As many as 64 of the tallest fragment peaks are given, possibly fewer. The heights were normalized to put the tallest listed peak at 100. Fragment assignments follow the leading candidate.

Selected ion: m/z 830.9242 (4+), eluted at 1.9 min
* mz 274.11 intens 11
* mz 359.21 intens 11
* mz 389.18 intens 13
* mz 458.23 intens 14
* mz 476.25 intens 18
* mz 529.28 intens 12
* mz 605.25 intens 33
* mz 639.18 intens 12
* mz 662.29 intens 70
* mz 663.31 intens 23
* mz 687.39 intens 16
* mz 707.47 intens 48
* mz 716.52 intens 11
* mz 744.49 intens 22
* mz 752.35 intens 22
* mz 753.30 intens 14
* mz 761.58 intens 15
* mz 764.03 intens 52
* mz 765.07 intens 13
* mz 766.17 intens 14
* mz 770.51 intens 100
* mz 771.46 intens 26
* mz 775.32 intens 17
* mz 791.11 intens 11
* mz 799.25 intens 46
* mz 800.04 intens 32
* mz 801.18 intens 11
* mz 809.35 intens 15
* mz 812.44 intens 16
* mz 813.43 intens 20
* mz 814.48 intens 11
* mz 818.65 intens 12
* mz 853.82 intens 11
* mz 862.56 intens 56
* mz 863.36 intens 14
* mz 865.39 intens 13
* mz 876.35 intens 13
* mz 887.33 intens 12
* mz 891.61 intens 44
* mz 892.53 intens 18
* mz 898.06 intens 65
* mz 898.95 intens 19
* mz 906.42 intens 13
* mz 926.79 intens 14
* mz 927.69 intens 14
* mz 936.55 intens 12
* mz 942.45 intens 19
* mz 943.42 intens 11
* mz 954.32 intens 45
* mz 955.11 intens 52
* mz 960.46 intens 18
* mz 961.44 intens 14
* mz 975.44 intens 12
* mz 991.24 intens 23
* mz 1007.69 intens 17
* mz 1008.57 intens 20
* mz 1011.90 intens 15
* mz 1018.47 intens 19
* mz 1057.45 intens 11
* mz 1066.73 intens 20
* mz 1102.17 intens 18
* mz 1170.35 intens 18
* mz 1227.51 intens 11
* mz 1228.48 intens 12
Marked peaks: 274.11 is y2, 389.18 is y3, 476.25 is y4, 605.25 is y5, 662.29 is y6, 775.32 is y7, 961.44 is y9, 1018.47 is y10, 707.47 is y15(2+), 764.03 is y16(2+), 799.25 is y17(2+), 891.61 is y19(2+), 991.24 is y21(2+), 942.45 is b8, 1057.45 is b9, 1227.51 is b11, 770.51 is b14(2+), 862.56 is b16(2+), 898.06 is b17(2+), 954.32 is b18(2+), 458.23 is b4 or y4-H2O, 663.31 is y6 iso1
Best match: QVDDLEELDIGIQALAAIPVGAAGEGIGESDVR
P(correct): 50%
Other possibilities: QVDDLEELDIGIQAIAAIPVGAAGEGIGESDVR (prob. 50%)

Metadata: Digest: trypsin. Instrument = LTQ Orbitrap Velos. Fragment m/z values are accurate only to about 0.5.